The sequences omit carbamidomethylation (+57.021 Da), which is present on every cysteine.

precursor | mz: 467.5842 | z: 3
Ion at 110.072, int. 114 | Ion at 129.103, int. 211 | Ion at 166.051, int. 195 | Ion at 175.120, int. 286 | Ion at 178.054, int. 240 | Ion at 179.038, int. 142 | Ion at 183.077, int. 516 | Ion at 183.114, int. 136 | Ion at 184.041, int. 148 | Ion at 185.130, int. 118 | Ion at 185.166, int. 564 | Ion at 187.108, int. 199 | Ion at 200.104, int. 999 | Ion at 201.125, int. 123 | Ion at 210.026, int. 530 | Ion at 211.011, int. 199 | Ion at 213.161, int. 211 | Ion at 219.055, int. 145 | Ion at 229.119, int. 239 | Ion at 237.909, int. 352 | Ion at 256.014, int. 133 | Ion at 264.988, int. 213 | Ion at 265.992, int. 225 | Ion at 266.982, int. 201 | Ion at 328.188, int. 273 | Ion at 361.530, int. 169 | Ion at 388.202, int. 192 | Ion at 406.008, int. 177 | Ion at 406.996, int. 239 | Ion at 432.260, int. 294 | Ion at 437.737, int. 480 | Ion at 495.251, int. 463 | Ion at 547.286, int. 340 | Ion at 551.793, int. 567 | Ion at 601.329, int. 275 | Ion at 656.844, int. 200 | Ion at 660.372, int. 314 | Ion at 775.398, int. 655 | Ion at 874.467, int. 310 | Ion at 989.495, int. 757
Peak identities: 175.120 (y1+), 183.077 (b2-NH3+), 185.166 (internal-VL-CO), 200.104 (b2+), 201.125 (internal-LD-CO), 213.161 (internal-VL), 229.119 (internal-LD), 328.188 (internal-VLD), 388.202 (y6++), 432.260 (y3+), 437.737 (y7++), 495.251 (y8++), 547.286 (y4+), 551.793 (y9++), 601.329 (y10++), 656.844 (y11-NH3++), 660.372 (y5+), 775.398 (y6+), 874.467 (y7+), 989.495 (y8+)
Rank 1: AQVLDVDIDKER - 0.99
Monoisotopic mass: 1399.7307 Da
Backbone bonds with an ion: 9 of 11

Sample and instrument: For digestion, trypsin was used. Measured on Q Exactive.